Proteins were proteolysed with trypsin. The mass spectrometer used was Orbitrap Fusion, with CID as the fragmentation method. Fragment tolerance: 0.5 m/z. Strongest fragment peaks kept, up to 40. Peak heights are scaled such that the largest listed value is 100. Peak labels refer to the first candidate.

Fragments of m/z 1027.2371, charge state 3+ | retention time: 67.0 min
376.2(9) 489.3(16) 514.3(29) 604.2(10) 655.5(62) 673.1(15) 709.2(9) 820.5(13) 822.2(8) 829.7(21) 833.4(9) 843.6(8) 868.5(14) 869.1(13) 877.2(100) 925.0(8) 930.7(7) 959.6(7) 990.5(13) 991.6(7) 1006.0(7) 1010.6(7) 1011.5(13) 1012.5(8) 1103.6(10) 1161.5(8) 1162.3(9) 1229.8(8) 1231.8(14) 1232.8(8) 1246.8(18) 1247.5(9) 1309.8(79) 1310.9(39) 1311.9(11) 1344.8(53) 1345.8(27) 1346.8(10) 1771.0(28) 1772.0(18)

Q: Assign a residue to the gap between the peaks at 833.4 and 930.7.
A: The step is 97.3; proline (P) has residue mass 97.1 and matches it.

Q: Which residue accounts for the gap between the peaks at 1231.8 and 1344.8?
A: The gap amounts to 113.0; the matching residue is leucine or isoleucine (L/I) at residue mass 113.1.

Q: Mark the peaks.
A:
mz,ion
376.2,y1 +K[TMT6plex]
489.3,y2 +I
833.4,y5 +TQD
930.7,y6 +P
514.3,y7(2+) +P
1309.8,y10 +PGQ
655.5,y10(2+)
868.5,y14(2+)
925.0,y15(2+) +L
843.6,b5
990.5,b6 +F
1103.6,b7 +L
1231.8,b8 +Q
1344.8,b9 +L
673.1,b9(2+)
829.7,b12(2+) +PDT
1771.0,b13 +L
1010.6,y7-17
877.2,b13-18(2+)
1229.8,b20-18(2+)
991.6,b6 isotope
1232.8,b8 isotope
1310.9,y10 isotope
1345.8,b9 isotope
1772.0,b13 isotope

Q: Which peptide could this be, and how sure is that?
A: {"[TMT6plex]-EEELLFLQLPDTLPGQPPTQDIK[TMT6plex]": "99%"}

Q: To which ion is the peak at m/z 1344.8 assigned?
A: The peak at m/z 1344.8 is assigned to b9, which represents the first 9 residues (EEELLFLQL), charge 1+.

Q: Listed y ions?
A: y1, y2, y5, y6, y7, y10, y14 and y15.

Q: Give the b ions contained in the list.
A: b5, b6, b7, b8, b9, b12 and b13.